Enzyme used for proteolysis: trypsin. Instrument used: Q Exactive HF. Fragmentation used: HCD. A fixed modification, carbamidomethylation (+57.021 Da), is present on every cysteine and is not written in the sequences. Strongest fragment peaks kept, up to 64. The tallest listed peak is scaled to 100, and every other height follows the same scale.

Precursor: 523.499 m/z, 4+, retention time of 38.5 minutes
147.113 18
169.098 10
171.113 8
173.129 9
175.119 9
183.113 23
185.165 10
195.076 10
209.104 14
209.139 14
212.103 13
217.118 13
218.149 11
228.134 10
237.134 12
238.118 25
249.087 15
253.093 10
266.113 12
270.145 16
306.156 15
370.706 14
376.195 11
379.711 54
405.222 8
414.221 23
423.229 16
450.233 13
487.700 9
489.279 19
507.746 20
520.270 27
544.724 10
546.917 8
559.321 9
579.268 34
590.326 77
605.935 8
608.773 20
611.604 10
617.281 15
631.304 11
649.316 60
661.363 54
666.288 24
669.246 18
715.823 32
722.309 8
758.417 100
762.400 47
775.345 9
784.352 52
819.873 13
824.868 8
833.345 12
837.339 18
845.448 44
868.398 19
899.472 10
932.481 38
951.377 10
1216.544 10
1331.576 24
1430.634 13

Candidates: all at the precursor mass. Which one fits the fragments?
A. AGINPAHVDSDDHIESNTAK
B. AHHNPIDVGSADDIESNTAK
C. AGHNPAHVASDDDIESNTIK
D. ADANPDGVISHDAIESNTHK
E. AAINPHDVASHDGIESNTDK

AGINPAHVDSDDHIESNTAK, option A. Matched b and y ions: 19 for A, 6 for B, 1 for C, 4 for D and 1 for E.

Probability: 99%
Fragment matches: [(147.113, "y1"), (218.149, "y2"), (520.270, "y5"), (649.316, "y6"), (762.400, "y7"), (450.233, "y8++"), (507.746, "y9++"), (1216.544, "y11"), (608.773, "y11++"), (1331.576, "y12"), (666.288, "y12++"), (1430.634, "y13"), (715.823, "y13++"), (784.352, "y14++"), (819.873, "y15++"), (546.917, "y15+++"), (868.398, "y16++"), (579.268, "y16+++"), (617.281, "y17+++"), (631.304, "y6-H2O"), (775.345, "y14-H2O++"), (306.156, "int. PAH"), (405.222, "int. PAHV")]
Probable co-eluting peptide: LSSPATLNSR, 2+, precursor 523.29. Ions: y1 175.119, y3 376.195, y4 489.279, y5 590.326, y6 661.363, y7 758.417, y8 845.448, y9 932.481